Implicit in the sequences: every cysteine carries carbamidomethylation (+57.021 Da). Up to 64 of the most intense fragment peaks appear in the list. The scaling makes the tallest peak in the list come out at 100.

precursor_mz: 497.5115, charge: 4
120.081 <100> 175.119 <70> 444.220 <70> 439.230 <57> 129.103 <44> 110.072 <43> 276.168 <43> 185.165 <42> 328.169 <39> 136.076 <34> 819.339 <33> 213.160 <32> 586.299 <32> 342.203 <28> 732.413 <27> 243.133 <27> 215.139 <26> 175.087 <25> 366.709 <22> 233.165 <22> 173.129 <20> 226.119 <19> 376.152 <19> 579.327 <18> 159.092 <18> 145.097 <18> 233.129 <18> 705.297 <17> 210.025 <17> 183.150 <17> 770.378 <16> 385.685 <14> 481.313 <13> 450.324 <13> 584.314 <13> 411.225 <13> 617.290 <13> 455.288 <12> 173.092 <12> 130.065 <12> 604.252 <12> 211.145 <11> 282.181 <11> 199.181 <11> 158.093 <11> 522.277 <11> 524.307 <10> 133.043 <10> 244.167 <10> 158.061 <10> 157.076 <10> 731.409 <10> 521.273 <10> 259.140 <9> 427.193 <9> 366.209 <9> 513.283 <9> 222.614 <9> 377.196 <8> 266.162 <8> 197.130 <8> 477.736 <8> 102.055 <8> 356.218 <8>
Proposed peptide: VLELVSITANKNTCPGDR
Certainty: very high
Modifications: only the fixed ones
Molecular formula: C83H143N25O29S
Calculated monoisotopic mass: 1986.0204 Da
Bonds covered: 9 of 17
Species: Homo sapiens
Observed mass: 1986.017 Da
Order not fixed by the main ion series: V1-L2, V5-I7, T8-K11, P15-D17
Ion assignments:
102.055 → immonium E
133.043 → immonium C(cam)
158.093 → y1-NH3
175.119 → y1
185.165 → a2
213.160 → b2
222.614 → y4^2
342.203 → b3
356.218 → internal LEL
427.193 → y4-NH3
444.220 → y4
455.288 → b4
604.252 → y5
617.290 → y11^2
705.297 → y6
819.339 → y7

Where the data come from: Sample species: Homo sapiens. Digested with trypsin. Peptides were fragmented with HCD.